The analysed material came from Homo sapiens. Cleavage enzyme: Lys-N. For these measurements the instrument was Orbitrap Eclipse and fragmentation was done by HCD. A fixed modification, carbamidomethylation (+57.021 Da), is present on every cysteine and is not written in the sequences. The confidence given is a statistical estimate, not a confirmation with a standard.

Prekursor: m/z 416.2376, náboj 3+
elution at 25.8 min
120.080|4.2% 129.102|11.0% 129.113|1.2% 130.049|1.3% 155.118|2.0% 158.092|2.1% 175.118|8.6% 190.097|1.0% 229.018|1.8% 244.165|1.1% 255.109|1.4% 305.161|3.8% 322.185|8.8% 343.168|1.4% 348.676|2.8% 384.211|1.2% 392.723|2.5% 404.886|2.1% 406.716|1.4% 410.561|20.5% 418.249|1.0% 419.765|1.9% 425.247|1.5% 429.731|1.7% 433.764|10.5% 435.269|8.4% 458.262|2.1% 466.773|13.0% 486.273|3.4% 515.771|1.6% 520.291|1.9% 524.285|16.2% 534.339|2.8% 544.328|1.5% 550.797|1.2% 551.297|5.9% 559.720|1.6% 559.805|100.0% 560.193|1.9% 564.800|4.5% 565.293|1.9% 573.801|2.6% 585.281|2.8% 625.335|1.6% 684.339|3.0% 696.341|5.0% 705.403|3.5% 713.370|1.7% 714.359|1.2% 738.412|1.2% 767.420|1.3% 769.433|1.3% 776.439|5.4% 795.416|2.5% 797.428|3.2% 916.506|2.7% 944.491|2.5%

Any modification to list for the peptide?
No, none to report.

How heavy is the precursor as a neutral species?
With 1.00728 as the proton mass, (m/z − 1.00728) × 3 = 1245.691 Da.

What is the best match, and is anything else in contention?
KADRAGNVIFR
Reliability: firm
Next best: none found

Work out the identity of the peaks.
120.080 (Imm-F), 129.113 (Imm-R), 158.092 (y(1)-17), 175.118 (y(1)), 305.161 (y(2)-17), 322.185 (y(2)), 348.676 (b(7)-17^2), 406.716 (b(8)^2), 410.561 (prec-17^3), 435.269 (y(3)), 458.262 (y(8)-17^2), 466.773 (y(8)^2), 515.771 (y(9)-17^2), 524.285 (y(9)^2), 534.339 (y(4)), 550.797 (y(10)-18^2), 551.297 (y(10)-17^2), 559.805 (y(10)^2), 696.341 (b(7)-17), 705.403 (y(6)), 713.370 (b(7)), 776.439 (y(7)), 795.416 (b(8)-17)

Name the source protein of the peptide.
Succinyl-CoA:3-ketoacid coenzyme A transferase 1, mitochondrial (OXCT1, P55809), residues 214 to 224.

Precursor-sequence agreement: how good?
The calculated m/z is 416.2387, so the error is -2.6 ppm.

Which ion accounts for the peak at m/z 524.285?
m/z 524.285 is y(9)^2: the last 9 residues (DRAGNVIFR), charge 2+.

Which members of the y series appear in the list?
y1, y2, y3, y4, y6, y7, y8, y9 and y10.